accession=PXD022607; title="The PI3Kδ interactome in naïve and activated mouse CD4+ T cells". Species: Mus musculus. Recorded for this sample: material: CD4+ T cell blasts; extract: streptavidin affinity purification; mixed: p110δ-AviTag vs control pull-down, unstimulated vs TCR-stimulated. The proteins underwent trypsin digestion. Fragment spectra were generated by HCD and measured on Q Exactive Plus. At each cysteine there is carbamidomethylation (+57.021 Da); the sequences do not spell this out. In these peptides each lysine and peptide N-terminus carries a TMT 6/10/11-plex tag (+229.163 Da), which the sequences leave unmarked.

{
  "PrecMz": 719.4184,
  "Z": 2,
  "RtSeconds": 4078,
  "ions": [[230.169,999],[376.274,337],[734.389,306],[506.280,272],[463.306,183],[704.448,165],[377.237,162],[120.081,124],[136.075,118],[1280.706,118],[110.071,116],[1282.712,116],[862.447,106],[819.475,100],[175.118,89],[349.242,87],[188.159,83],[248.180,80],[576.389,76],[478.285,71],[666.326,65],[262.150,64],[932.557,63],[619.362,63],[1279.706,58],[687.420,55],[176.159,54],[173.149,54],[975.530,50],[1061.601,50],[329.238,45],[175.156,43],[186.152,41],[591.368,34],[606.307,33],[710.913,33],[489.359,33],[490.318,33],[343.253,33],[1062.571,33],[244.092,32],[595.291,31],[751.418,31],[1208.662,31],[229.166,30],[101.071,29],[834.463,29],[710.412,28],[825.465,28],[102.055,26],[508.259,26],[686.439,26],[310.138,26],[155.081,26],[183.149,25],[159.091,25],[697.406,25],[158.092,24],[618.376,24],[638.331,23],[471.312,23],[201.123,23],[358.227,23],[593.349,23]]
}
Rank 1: FEIDQLSK - high
Mods: only the fixed ones; Chemical formula: C60[13C]8H110N12[15N]2O19; Matched intensity: 67%; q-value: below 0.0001; Taxon: Mus musculus; Precursor neutral mass: 1436.822 Da; Order not shown by the fragments: none
Peak labels:
ion	m/z
y1	376.274
y2	463.306
y3	576.389
y4	704.448
y5	819.475
y6	932.557
y7	1061.601
b1	377.237
b2	506.280
b3	619.362
b4	734.389
b5	862.447
b6	975.530
b7	1062.571
y4-H2O	686.439
y4-NH3	687.420
a1	349.242
a2	478.285
a3	591.368
precursor-H2O++	710.412
LS internal	201.123
DQ internal	244.092
imm Q	101.071
imm E	102.055
imm F	120.081
intact tag	230.169
precursor-H2O++ 13C	710.913